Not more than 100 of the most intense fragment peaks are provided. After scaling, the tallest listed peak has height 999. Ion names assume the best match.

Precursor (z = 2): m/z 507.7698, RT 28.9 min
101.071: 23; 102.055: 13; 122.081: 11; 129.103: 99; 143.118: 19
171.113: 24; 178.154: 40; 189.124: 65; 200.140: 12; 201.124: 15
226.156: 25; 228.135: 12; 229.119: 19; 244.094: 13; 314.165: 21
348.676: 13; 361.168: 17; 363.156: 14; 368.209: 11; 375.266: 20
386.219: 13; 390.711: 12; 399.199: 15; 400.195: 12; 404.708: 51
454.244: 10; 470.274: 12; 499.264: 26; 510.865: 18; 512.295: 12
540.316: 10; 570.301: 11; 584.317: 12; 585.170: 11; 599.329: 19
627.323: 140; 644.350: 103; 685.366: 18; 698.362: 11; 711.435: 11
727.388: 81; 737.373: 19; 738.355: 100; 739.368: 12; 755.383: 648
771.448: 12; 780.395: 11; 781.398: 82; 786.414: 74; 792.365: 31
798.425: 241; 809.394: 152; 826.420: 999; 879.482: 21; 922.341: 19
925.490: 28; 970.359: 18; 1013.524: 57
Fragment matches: [(189.12, "y2 +VA"), (771.45, "y7"), (244.09, "b2 +NE"), (400.20, "b3 +R"), (499.26, "b4 +V"), (627.32, "b5 +Q"), (314.17, "b5^2"), (755.38, "b6 +Q"), (826.42, "b7 +A"), (925.49, "b8 +V"), (171.11, "y2-H2O"), (737.37, "b6-H2O"), (738.36, "b6-NH3"), (809.39, "b7-NH3"), (404.71, "b7-H2O^2"), (454.24, "b8-H2O^2"), (599.33, "a5"), (727.39, "a6"), (798.43, "a7"), (200.14, "internal-VQ-CO"), (228.14, "internal-VQ"), (512.30, "internal-RVQQ"), (101.07, "imm Q"), (102.06, "imm E")]
Leading candidate: NERVQQAVA
Match confidence: 0.99
Monoisotopic mass: 1013.5254 Da | Bonds covered: 7 of 8 | Protein: Pyridoxal phosphate homeostasis protein (PLPBP, O94903) | Position in protein: 21-29 | Species: Homo sapiens

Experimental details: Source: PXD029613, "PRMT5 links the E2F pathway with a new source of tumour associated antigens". The analysed material came from Homo sapiens. Sample conditions: strain: HCT116; material: colon cancer cells. No protease digestion was performed before the peptides were measured. Instrument of acquisition: Orbitrap Fusion Lumos.